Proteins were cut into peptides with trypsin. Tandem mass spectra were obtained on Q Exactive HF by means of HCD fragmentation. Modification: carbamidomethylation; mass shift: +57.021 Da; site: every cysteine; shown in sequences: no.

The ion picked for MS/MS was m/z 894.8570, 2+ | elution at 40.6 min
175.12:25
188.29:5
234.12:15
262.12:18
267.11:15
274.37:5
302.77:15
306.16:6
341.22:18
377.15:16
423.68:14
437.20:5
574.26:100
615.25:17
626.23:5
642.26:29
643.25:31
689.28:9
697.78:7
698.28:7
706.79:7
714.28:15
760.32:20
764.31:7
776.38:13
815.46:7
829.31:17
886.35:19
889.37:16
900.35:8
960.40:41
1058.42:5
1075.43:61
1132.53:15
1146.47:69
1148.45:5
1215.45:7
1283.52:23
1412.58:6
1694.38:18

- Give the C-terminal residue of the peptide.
  Residue: arginine (R).

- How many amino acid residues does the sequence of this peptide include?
  The peptide has 15 residues.

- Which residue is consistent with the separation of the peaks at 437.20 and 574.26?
  The separation is 137.06, consistent with histidine (H) at residue mass 137.06.

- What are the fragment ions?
  175.12	y1
306.16	y2
437.20	y3
574.26	y4
689.28	y5
760.32	y6
889.37	y7
960.40	y8
1075.43	y9
1146.47	y10
1283.52	y11
642.26	y11²⁺
1412.58	y12
706.79	y12²⁺
764.31	y13²⁺
262.12	b2
377.15	b3
643.25	b5
714.28	b6
829.31	b7
900.35	b8
1215.45	b11
1058.42	y9-NH3
697.78	y12-H2O²⁺
698.28	y12-NH3²⁺
626.23	b5-NH3
234.12	a2
615.25	a5
886.35	prec-NH3²⁺
267.11	internal EH

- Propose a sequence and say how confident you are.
  NFDEHADAEADHMMR
P(correct): 0.99

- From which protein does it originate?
  Ryanodine receptor (RyR, Q24498), residues 1367 to 1381.